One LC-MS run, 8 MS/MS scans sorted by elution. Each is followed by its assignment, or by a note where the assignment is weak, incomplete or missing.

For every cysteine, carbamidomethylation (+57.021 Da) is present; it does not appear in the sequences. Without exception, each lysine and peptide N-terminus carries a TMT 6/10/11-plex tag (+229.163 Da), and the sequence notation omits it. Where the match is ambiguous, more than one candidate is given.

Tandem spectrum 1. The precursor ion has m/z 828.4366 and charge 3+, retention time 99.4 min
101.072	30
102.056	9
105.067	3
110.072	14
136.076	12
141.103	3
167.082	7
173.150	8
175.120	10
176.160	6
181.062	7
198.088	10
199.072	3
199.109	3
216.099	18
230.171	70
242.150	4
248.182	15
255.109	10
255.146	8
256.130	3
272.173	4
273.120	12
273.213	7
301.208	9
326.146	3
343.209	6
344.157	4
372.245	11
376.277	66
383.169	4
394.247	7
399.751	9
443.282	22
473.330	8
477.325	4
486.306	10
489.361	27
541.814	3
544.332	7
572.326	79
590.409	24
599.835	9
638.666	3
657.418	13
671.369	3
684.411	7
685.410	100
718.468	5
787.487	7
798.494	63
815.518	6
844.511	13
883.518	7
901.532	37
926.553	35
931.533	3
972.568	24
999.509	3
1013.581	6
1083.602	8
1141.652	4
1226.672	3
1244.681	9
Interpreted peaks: 376.277 [y(1)+] | 489.361 [y(2)+] | 590.409 [y(3)+] | 718.468 [y(4)+] | 999.509 [y(7)+] | 301.208 [b(1)+] | 372.245 [b(2)+] | 443.282 [b(3)+] | 572.326 [b(4)+] | 685.410 [b(5)+] | 798.494 [b(6)+] | 926.553 [b(7)+] | 1013.581 [b(8)+] | 1141.652 [b(9)+] | 787.487 [y(5)-H3PO4+] | 394.247 [y(5)-H3PO4++] | 844.511 [y(6)-H3PO4+] | 901.532 [y(7)-H3PO4+] | 972.568 [y(8)-H3PO4+] | 1244.681 [y(11)-H3PO4+] | 273.213 [a(1)+] | 544.332 [a(4)+] | 657.418 [a(5)+] | 198.088 [internal QS-H2O] | 216.099 [internal QS] | 242.150 [internal LQ] | 255.109 [internal SQG-H2O] | 273.120 [internal SQG] | 326.146 [internal QSQ-H2O] | 344.157 [internal QSQ] | 101.072 [imm Q] | 102.056 [imm E] | 230.171 [whole tag]
Candidate sequences:
#1 AAAELLQSQGSQAGGS[Phospho]QTLK (0.99)
Mods: phosphorylation on S16; Theoretical neutral mass: 2482.2834 Da; Precursor error: +1.8 ppm; Bond coverage: 14 of 19

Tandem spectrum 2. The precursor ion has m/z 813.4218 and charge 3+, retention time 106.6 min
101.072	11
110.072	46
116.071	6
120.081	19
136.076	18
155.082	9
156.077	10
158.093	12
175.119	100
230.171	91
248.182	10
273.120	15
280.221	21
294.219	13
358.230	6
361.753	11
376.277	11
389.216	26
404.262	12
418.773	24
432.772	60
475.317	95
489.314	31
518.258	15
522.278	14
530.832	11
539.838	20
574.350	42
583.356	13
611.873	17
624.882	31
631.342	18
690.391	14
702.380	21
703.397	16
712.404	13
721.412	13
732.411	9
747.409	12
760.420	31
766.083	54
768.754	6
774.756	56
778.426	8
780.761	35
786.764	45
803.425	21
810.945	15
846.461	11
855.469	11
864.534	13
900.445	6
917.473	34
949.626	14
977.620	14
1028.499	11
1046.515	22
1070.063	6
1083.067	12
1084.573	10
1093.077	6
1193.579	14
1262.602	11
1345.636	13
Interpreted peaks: 175.119 [y(1)+] | 389.216 [y(3)+] | 518.258 [y(4)+] | 631.342 [y(5)+] | 702.380 [y(6)+] | 803.425 [y(7)+] | 917.473 [y(8)+] | 1046.515 [y(9)+] | 1193.579 [y(10)+] | 294.219 [b(1)++] | 404.262 [b(3)++] | 864.534 [b(4)+] | 432.772 [b(4)++] | 977.620 [b(5)+] | 489.314 [b(5)++] | 539.838 [b(6)++] | 158.093 [y(1)-NH3+] | 273.120 [y(2)-NH3+] | 900.445 [y(8)-NH3+] | 1028.499 [y(9)-H2O+] | 1262.602 [y(11)-H3PO4+] | 530.832 [b(6)-H2O++] | 574.350 [b(7)-H3PO4++] | 712.404 [b(9)-H3PO4++] | 855.469 [b(12)-H3PO4++] | 949.626 [a(5)+] | 780.761 [p-H3PO4+++] | 120.081 [imm F] | 136.076 [imm Y] | 230.171 [whole tag]
Candidate sequences:
#1 KYGGITS[Phospho]FENTAIEVDR (0.95)
#2 KYGGIT[Phospho]SFENTAIEVDR (0.05)
Positional isomers that this scan does not fully resolve.
Mods: phosphorylation on S7; Theoretical neutral mass: 2437.2296 Da; Precursor error: +5.7 ppm; Bond coverage: 14 of 16

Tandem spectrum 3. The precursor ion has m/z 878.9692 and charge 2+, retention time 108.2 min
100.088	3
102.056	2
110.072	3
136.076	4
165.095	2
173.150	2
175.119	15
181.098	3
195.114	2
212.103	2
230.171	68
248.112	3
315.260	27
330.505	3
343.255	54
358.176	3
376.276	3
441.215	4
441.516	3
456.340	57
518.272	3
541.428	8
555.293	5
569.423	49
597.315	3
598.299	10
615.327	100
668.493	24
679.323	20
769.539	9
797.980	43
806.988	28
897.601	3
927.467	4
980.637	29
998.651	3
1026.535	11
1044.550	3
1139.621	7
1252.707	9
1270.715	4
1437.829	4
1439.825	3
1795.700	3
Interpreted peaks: 175.119 [y(1)+] | 679.323 [y(5)+] | 343.255 [b(1)+] | 456.340 [b(2)+] | 569.423 [b(3)+] | 668.493 [b(4)+] | 769.539 [b(5)+] | 897.601 [b(6)+] | 518.272 [y(4)-CH4SO+] | 615.327 [y(5)-CH4SO+] | 980.637 [b(7)-H3PO4+] | 315.260 [a(1)+] | 541.428 [a(3)+] | 195.114 [internal PP] | 358.176 [internal PPY] | 136.076 [imm Y] | 230.171 [whole tag]
Candidate sequences:
#1 ILIVTQT[Phospho]PPYM[Oxidation]R (0.98)
Mods: phosphorylation on T7 and oxidation on M11; Theoretical neutral mass: 1755.9197 Da; Precursor error: +2.3 ppm; Bond coverage: 8 of 11

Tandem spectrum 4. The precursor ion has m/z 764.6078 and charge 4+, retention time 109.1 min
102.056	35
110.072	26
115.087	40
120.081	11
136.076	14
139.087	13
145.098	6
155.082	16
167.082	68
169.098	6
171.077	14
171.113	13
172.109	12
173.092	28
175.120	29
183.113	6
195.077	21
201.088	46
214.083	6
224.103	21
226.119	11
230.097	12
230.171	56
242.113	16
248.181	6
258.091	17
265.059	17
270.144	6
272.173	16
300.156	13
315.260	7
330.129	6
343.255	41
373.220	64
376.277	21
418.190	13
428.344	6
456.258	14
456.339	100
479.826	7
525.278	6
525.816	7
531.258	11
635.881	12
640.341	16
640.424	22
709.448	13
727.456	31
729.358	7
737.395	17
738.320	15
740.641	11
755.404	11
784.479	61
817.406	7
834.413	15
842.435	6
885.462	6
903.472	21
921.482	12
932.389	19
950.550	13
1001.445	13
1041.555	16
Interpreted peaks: 175.120 [y(1)+] | 373.220 [y(3)+] | 738.320 [y(6)+] | 418.190 [y(7)++] | 343.255 [b(1)+] | 456.339 [b(2)+] | 640.424 [b(4)+] | 727.456 [b(5)+] | 784.479 [b(6)+] | 1041.555 [b(8)+] | 456.258 [y(4)-H3PO4+] | 640.341 [y(6)-H3PO4+] | 737.395 [y(7)-H3PO4+] | 1001.445 [y(9)-H3PO4+] | 709.448 [b(5)-H2O+] | 315.260 [a(1)+] | 428.344 [a(2)+] | 224.103 [internal SGP-H2O] | 242.113 [internal SGP] | 300.156 [internal VAE] | 330.129 [internal AEE] | 102.056 [imm E] | 230.171 [whole tag]
Candidate sequences:
#1 LLPSSGPCVAEVSTAEEPS[Phospho]PPST[Phospho]PTR (0.65)
#2 LLPSSGPCVAEVS[Phospho]TAEEPSPPST[Phospho]PTR (0.15)
#3 LLPSSGPCVAEVST[Phospho]AEEPSPPST[Phospho]PTR (0.10)
Positional isomers that this scan does not fully resolve.

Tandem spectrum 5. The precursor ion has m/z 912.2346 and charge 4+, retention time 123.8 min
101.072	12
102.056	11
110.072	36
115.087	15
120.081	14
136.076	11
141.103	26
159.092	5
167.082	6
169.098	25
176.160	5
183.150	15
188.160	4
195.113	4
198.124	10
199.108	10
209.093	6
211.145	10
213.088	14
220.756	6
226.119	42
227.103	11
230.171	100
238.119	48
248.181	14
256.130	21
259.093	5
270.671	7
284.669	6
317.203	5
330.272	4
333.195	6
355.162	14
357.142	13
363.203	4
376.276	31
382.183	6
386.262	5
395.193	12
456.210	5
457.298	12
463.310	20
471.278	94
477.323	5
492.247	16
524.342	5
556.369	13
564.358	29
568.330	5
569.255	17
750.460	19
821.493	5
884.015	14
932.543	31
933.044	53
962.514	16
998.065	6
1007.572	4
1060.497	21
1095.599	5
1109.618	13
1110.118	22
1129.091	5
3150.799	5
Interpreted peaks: 376.276 [y(1)+] | 463.310 [y(2)+] | 564.358 [y(3)+] | 750.460 [y(5)+] | 821.493 [y(6)+] | 1007.572 [y(7)+] | 884.015 [y(12)++] | 932.543 [y(13)++] | 1109.618 [y(16)++] | 317.203 [b(1)+] | 569.255 [b(3)+] | 1060.497 [b(8)+] | 471.278 [b(3)-H3PO4+] | 568.330 [b(4)-H3PO4+] | 962.514 [b(8)-H3PO4+] | 238.119 [internal PAS-H2O] | 256.130 [internal PAS] | 355.162 [internal PQE] | 363.203 [internal PPPA] | 395.193 [internal PPAE] | 492.247 [internal PPPAE] | 101.072 [imm Q] | 102.056 [imm E] | 120.081 [imm F] | 159.092 [imm W] | 230.171 [whole tag] | 933.044 [y(13)++ isotope] | 1110.118 [y(16)++ isotope]
Candidate sequences:
#1 SAT[Phospho]PPPAEPASLPQEPPKAFSWASVTSK (0.90)
Mods: phosphorylation on T3; Theoretical neutral mass: 3644.9100 Da; Precursor error: -0.2 ppm; Bond coverage: 12 of 27

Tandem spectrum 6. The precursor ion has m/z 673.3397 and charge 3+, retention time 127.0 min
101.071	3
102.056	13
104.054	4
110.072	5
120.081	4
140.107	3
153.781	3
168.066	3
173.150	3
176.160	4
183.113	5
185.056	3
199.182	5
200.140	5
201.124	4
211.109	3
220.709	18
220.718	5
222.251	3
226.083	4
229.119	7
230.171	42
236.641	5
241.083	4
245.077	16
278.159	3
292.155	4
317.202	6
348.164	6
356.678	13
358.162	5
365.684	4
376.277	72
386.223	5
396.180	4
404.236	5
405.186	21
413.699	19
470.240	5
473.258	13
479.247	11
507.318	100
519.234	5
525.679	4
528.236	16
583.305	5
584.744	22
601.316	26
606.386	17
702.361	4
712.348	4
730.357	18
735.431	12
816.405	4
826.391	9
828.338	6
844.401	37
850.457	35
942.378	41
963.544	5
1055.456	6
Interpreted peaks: 376.277 [y(1)+] | 507.318 [y(2)+] | 606.386 [y(3)+] | 735.431 [y(4)+] | 850.457 [y(5)+] | 963.544 [y(6)+] | 317.202 [b(1)+] | 404.236 [b(2)+] | 828.338 [b(5)+] | 942.378 [b(6)+] | 1055.456 [b(7)+] | 386.223 [b(2)-H2O+] | 473.258 [b(3)-H3PO4+] | 601.316 [b(4)-H3PO4+] | 730.357 [b(5)-H3PO4+] | 844.401 [b(6)-H3PO4+] | 201.124 [internal LD-CO] | 229.119 [internal LD] | 245.077 [internal DE] | 358.162 [internal LDE] | 101.071 [imm Q] | 102.056 [imm E] | 104.054 [imm M] | 230.171 [whole tag]
Candidate sequences:
#1 SSS[Phospho]QENLLDEVMK (0.95)
Mods: phosphorylation on S3; Theoretical neutral mass: 2016.9845 Da; Precursor error: +6.3 ppm; Bond coverage: 10 of 12

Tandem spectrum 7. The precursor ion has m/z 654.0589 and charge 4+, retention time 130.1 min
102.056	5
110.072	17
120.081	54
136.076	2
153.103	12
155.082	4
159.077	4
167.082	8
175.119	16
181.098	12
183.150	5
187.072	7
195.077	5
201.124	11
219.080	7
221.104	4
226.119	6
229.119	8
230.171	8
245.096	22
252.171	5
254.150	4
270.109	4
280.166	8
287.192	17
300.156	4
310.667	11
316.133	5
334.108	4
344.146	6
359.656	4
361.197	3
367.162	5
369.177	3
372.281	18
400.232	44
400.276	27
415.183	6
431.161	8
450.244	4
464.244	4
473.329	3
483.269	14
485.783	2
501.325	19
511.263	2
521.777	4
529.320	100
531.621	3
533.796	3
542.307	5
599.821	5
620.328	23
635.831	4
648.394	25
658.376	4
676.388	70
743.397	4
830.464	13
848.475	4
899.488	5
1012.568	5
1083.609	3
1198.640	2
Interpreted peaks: 175.119 [y(1)+] | 400.232 [y(3)+] | 359.656 [y(5)++] | 287.192 [b(1)+] | 400.276 [b(2)+] | 529.320 [b(3)+] | 676.388 [b(4)+] | 483.269 [y(4)-H3PO4+] | 620.328 [y(5)-H3PO4+] | 310.667 [y(5)-H3PO4++] | 830.464 [y(7)-H3PO4+] | 658.376 [b(4)-H2O+] | 372.281 [a(2)+] | 501.325 [a(3)+] | 648.394 [a(4)+] | 159.077 [internal AD-CO] | 187.072 [internal AD] | 201.124 [internal DL-CO] | 219.080 [internal M[Oxidation]A] | 226.119 [internal PQ] | 229.119 [internal DL] | 245.096 [internal PM[Oxidation]] | 300.156 [internal ADL] | 316.133 [internal PM[Oxidation]A] | 334.108 [internal M[Oxidation]AD] | 344.146 [internal DLD] | 415.183 [internal ADLD] | 431.161 [internal PM[Oxidation]AD] | 102.056 [imm E] | 110.072 [imm H] | 120.081 [imm F] | 230.171 [whole tag]
Candidate sequences:
#1 GIEFPM[Oxidation]ADLDALS[Phospho]PIHT[Phospho]PQR (0.90)
Mods: oxidation on M6, phosphorylation on S13 and phosphorylation on T17; Theoretical neutral mass: 2612.1950 Da; Precursor error: +4.4 ppm; Bond coverage: 7 of 19

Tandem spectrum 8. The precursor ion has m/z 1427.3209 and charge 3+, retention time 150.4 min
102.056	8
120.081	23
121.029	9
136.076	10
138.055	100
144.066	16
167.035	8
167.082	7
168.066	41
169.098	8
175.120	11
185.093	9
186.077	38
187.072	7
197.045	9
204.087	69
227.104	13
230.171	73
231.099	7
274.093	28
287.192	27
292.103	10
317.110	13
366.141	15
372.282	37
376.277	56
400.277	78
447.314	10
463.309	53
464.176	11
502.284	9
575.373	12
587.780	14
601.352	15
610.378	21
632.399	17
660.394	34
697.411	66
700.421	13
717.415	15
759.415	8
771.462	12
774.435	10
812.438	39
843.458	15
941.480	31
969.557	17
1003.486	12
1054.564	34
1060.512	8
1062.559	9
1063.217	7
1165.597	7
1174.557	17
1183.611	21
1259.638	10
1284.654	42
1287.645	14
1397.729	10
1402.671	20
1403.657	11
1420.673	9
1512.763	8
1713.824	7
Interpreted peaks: 376.277 [y(1)+] | 463.309 [y(2)+] | 610.378 [y(3)+] | 697.411 [y(4)+] | 812.438 [y(5)+] | 941.480 [y(6)+] | 1054.564 [y(7)+] | 1183.611 [y(8)+] | 1284.654 [y(9)+] | 1397.729 [y(10)+] | 1512.763 [y(11)+] | 287.192 [b(1)+] | 400.277 [b(2)+] | 660.394 [b(4)+] | 717.415 [b(5)+] | 774.435 [b(6)+] | 1165.597 [y(8)-H2O+] | 843.458 [b(7)-H3PO4+] | 1003.486 [b(8)-H3PO4+] | 1060.512 [b(9)-H3PO4+] | 1174.557 [b(11)-H3PO4+] | 1287.645 [b(12)-H3PO4+] | 1402.671 [b(13)-H3PO4+] | 372.282 [a(2)+] | 632.399 [a(4)+] | 187.072 [internal GE] | 231.099 [internal TE] | 317.110 [internal SND] | 464.176 [internal FSND] | 102.056 [imm E] | 120.081 [imm F] | 136.076 [imm Y] | 230.171 [whole tag]
Candidate sequences:
#1 GLPYGGS[Phospho]CGGGIDGGGSSVTTSGEFSNDITELEDSFSK (0.99)
Mods: phosphorylation on S7; Theoretical neutral mass: 4278.9194 Da; Precursor error: +5.0 ppm; Bond coverage: 16 of 37

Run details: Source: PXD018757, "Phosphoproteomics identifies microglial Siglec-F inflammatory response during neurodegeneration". Organism(s): Mus musculus. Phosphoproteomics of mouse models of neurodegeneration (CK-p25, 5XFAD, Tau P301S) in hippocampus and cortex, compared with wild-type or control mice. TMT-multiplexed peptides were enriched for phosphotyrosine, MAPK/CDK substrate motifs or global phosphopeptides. The sample was digested using trypsin. Ions fragmented via HCD.